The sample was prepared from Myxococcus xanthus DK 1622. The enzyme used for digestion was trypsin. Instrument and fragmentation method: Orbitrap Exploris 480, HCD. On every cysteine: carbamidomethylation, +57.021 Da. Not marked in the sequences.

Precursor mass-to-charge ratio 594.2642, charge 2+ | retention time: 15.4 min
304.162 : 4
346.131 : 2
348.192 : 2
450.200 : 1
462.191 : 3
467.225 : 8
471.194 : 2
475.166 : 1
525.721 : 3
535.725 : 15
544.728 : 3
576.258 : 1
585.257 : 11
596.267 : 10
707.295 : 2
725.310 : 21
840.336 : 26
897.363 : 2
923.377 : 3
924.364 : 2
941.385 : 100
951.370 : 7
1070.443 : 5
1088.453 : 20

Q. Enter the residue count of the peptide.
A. The peptide has 9 residues.

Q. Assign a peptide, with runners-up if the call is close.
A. VFTDEEYER
ID confidence: very high

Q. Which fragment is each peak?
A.
304.162,y2
348.192,b3
450.200,y3-NH3
462.191,y7-H2O++
467.225,y3
471.194,y7++
475.166,internal TDEE
535.725,y8-H2O++
544.728,y8++
585.257,prec-H2O++
596.267,y4
707.295,y5-H2O
725.310,y5
840.336,y6
923.377,y7-H2O
924.364,y7-NH3
941.385,y7
1070.443,y8-H2O
1088.453,y8

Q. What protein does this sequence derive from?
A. UDP-glucose 4-epimerase (MXAN_5039, Q1D2C9), residues 124 to 132.

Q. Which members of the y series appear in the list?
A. y2, y3, y4, y5, y6, y7 and y8.

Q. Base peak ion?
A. Peak at m/z 941.385, assigned y7: the last 7 residues (TDEEYER), charge 1+.

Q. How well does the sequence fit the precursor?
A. Since the calculated m/z is 594.2644, the error works out to -0.3 ppm.